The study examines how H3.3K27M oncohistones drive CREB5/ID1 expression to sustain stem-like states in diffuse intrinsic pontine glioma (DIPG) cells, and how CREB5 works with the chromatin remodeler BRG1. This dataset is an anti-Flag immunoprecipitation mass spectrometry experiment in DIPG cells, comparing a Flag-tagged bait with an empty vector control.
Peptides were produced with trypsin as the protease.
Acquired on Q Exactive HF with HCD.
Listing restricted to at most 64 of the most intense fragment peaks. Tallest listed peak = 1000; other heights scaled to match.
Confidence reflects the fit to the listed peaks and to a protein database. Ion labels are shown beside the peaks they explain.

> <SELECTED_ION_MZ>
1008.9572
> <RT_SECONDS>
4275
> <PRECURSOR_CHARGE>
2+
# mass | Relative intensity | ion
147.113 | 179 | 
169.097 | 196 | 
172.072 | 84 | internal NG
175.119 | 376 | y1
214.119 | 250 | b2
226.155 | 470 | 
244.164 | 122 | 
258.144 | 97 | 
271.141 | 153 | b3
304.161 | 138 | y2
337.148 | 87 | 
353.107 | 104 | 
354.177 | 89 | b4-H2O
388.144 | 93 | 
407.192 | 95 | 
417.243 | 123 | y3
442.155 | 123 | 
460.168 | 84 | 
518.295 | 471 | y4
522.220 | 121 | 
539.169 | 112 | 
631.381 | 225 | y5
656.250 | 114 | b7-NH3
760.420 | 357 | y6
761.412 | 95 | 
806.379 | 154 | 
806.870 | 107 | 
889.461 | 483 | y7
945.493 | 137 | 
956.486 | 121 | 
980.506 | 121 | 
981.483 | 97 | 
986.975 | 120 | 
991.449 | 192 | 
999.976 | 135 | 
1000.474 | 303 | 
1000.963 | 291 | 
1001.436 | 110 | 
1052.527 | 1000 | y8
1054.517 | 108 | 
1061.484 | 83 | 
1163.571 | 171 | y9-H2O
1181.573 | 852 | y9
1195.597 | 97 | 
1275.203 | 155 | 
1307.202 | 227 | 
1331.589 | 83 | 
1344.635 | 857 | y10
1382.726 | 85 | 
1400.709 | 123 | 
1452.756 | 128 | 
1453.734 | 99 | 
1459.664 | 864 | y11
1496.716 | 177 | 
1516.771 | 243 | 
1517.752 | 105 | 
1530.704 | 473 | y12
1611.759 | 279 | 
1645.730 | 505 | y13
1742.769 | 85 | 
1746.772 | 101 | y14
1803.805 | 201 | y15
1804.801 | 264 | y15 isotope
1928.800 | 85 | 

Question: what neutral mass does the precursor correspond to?
2015.900 Da, found by subtracting 1.00728 from the m/z and multiplying the difference by 2.

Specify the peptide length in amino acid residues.
Length: 17 residues.

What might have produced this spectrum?
* VNGTDADYEYEEITLER (0.99)

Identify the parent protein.
Disks large homolog 1 (DLG1, Q12959), residues 213 to 229.